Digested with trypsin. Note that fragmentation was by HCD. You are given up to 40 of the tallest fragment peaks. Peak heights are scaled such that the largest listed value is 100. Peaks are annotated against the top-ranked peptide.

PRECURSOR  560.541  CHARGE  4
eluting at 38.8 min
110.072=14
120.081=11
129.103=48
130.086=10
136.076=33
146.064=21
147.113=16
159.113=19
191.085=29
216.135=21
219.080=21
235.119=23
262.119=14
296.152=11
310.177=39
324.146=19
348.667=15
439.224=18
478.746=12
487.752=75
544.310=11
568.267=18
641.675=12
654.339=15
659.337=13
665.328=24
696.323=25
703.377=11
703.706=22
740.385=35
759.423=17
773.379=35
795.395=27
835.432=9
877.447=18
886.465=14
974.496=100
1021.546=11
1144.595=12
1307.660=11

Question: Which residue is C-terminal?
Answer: That is lysine (K).

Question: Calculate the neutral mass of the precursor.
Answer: 2238.135 Da, from (m/z − 1.00728) × 4.

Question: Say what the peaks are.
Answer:
110.072,immonium H
129.103,y1-18
130.086,y1-17
136.076,immonium Y
147.113,y1
191.085,a2
216.135,int. SK
219.080,b2
235.119,int. PH
310.177,y2
439.224,y3
478.746,y8-18^2
487.752,y8^2
568.267,b11-17^2
654.339,y11^2
665.328,int. PHSTLE
703.377,y19^3
703.706,y19^3+i
740.385,y6
835.432,b16-18^2
877.447,y7
974.496,y8
1144.595,y10
1307.660,y11

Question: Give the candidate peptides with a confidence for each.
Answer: MSVSKAQSIYGIPHSTLEYK
Confidence in the match: very strong, 99%

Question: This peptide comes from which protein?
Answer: Ligand-dependent corepressor (LCOR, Q96JN0), residues 366 to 385.

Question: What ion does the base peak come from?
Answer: The ion y8 accounts for m/z 974.496: the last 8 residues (PHSTLEYK), charge 1+.